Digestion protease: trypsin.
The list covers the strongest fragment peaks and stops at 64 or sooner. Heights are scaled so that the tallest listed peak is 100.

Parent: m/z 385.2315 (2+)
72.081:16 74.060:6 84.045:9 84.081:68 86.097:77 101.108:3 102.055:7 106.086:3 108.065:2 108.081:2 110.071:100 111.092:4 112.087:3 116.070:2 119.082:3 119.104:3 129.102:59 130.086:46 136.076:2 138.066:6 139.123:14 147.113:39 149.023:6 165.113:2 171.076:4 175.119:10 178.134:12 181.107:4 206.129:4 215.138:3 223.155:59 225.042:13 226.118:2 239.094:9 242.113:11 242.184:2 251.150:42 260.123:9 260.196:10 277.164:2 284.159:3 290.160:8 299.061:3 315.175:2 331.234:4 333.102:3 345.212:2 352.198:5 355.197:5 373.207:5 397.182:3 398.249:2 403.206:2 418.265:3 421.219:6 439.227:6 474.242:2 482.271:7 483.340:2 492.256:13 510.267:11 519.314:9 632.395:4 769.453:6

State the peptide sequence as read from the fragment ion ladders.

The precursor ion (m/z 385.2315, charge 2+) has a neutral mass of 768.448 Da.

The y series goes from the C-terminus, and its starting value is water plus a proton (19.018):
y1 147.113: +128.095 = K
y2 260.196: +113.083 = L/I
y3 331.234: +71.038 = A
y4 418.265: +87.031 = S
y5 519.314: +101.049 = T
y6 632.395: +113.081 = L/I
From the end of the y ladder to the whole peptide (MH+): 137.06 = H

Here is the b series, read from the N-terminus and starting from a proton (1.007):
b2 251.150: +250.143 = a gap that may be H + L/I (this step gives no order)
b3 352.198: +101.048 = T
b4 439.227: +87.029 = S
b5 510.267: +71.040 = A
Difference between MH+ less water and the last b ion: 241.18 = a gap that may be K + L/I (this step gives no order)

With a calculated mass of 768.449 Da, HITSALK is the matched peptide. These steps cannot tell L from I.

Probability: 0.99
Ion assignments:
* 74.060 = immonium T
* 84.081 = immonium K-NH3
* 86.097 = immonium L/I
* 101.108 = immonium K
* 110.071 = immonium H
* 129.102 = y1-H2O
* 130.086 = y1-NH3
* 147.113 = y1
* 215.138 = internal IT
* 223.155 = a2
* 242.113 = internal TSA-H2O
* 242.184 = y2-H2O
* 251.150 = b2
* 260.123 = internal TSA
* 260.196 = y2
* 331.234 = y3
* 352.198 = b3
* 373.207 = internal ITSA
* 418.265 = y4
* 421.219 = b4-H2O
* 439.227 = b4
* 482.271 = a5
* 492.256 = b5-H2O
* 510.267 = b5
* 519.314 = y5
* 632.395 = y6
* 769.453 = precursor